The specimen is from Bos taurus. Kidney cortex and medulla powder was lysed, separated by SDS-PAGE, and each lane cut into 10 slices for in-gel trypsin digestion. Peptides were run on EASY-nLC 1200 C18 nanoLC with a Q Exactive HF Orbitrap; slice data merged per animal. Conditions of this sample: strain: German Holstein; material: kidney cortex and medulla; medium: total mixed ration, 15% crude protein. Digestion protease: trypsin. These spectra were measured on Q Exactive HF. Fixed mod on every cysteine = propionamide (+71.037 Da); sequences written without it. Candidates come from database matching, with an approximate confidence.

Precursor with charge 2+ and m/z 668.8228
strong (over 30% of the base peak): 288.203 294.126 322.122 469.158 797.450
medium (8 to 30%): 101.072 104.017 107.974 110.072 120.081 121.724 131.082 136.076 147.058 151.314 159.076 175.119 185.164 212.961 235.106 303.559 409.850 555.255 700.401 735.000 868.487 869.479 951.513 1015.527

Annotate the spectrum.
y1 175.119 | y2 288.203 | y6 700.401 | y7 797.450 | y8 868.487 | y9 1015.527 | b2 322.122 | b3 469.158 | a1 147.058 | a2 294.126 | immonium F 120.081

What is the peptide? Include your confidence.
CFM(+15.99)APPVTDLR
Certainty: very high